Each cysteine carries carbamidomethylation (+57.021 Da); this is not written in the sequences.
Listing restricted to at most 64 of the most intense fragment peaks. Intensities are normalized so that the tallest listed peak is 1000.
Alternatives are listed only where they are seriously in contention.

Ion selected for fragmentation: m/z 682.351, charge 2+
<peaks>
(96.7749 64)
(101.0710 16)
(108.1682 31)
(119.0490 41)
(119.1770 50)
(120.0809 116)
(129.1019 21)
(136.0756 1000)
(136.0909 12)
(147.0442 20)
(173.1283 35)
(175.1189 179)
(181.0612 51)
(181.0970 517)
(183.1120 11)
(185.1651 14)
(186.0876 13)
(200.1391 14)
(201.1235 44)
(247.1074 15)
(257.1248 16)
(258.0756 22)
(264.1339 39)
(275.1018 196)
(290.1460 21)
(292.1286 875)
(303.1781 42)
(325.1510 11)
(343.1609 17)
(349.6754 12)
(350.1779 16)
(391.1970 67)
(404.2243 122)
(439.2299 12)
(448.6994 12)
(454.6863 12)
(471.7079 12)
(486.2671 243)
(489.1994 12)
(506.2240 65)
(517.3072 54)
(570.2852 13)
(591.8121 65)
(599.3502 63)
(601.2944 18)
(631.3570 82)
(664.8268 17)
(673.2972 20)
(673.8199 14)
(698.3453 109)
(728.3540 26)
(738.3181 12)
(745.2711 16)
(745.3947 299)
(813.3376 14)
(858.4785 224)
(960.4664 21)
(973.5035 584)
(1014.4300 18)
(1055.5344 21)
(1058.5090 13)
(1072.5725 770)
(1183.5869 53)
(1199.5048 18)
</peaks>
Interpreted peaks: 175.1189: y1 +R | 303.1781: y2 +Q | 404.2243: y3 +T | 517.3072: y4 +L | 631.3570: y5 +N | 745.3947: y6 +N | 858.4785: y7 +I | 973.5035: y8 +D | 1072.5725: y9 +V | 292.1286: b2 +YQ | 391.1970: b3 +V | 506.2240: b4 +D | 591.8121: y10-H2O^2 | 275.1018: b2-NH3 | 489.1994: b4-NH3 | 601.2944: b5-H2O | 264.1339: a2 | 343.1609: int QVD | 101.0710: imm. Q | 136.0756: imm. Y
Proposed peptides:
- YQVDINNLTQR (confidence 99%)
Elemental formula: C58H94N18O20
Monoisotopic mass: 1362.6892 Da
Backbone bonds with an ion: 9 of 10
Protein match: Sulfate adenylyltransferase subunit 1 (cysN, Q8X7X7)
Position in protein: 373-383
Protein's organism: Escherichia coli

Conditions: Species listed for the study: Escherichia coli and Bacillus subtilis subsp. subtilis 6051-HGW. The sample: strain: K12; material: cells; medium: M9 minimal medium with glucose; treatment: glucose-2-13C labeling; dose: 0% 13C2 glucose (natural abundance). Digestion of the proteins employed trypsin. Data were collected with HCD fragmentation on Q Exactive Plus.